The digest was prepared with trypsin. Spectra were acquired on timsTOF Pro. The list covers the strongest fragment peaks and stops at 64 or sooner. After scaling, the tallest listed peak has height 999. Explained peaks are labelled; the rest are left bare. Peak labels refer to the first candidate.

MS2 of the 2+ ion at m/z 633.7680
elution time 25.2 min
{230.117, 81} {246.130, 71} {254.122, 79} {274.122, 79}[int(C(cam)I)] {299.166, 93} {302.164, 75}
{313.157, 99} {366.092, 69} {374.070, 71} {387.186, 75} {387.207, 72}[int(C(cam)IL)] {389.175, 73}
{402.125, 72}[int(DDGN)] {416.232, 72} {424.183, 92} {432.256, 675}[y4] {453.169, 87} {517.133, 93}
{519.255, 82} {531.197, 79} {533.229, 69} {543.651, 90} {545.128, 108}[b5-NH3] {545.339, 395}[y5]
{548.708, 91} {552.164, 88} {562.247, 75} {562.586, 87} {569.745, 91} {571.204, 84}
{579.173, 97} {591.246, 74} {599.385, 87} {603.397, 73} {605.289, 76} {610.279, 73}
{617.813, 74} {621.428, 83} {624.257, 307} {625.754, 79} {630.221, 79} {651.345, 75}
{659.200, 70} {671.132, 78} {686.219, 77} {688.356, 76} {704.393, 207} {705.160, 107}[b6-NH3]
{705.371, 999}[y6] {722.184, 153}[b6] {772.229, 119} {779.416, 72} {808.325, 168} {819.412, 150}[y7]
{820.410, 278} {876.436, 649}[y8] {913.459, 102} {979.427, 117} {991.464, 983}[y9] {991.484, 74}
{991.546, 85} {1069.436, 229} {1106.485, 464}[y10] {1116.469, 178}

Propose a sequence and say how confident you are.
C(cam)DDGNC(cam)ILGSR
Confidence in the match: 99%

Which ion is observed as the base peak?
That peak, m/z 705.371, is y6: the last 6 residues (CILGSR), charge 1+.